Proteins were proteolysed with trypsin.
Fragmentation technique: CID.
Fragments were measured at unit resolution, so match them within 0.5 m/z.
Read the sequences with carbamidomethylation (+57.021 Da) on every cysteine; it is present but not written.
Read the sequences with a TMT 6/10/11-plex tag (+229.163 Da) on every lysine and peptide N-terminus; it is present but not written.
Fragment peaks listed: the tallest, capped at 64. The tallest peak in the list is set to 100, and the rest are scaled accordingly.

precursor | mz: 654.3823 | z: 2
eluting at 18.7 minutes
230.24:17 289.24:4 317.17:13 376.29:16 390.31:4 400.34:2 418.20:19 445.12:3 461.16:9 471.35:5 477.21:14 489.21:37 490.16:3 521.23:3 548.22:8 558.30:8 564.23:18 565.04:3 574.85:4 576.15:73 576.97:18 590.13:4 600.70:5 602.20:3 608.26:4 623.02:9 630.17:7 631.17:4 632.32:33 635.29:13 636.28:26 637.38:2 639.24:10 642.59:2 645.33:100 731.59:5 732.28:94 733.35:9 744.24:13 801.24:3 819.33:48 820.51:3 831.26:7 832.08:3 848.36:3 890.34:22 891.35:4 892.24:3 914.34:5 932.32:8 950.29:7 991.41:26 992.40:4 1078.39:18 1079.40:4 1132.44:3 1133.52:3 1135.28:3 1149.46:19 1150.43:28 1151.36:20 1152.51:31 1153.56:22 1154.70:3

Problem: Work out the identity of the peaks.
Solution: y1 +K 376.29; y2 +T 477.21; y3 +S 564.23; y4 +A 635.29; y5 +P 732.28; y6 +S 819.33; y7 +A 890.34; y8 +T 991.41; b1 +S 317.17; b2 +T 418.20; b3 +A 489.21; b4 +S 576.15; b6 +PA 744.24; b7 +S 831.26; b8 +T 932.32; b4-H2O 558.30; b8-H2O 914.34; a3 461.16; a4 548.22; p-H2O(2+) 645.33; b3 13C 490.16; y3 13C 565.04; b4 13C 576.97; y5 13C 733.35; y6 13C 820.51; b7 13C 832.08; y7 13C 891.35; y8 13C 992.40

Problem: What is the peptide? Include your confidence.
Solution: STASPASTK [99%]

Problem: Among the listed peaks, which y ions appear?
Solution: y1, y2, y3, y4, y5, y6, y7 and y8.

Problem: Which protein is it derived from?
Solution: Protein kinase C binding protein 1 (Zmynd8, Q80Y82), residues 496 to 504.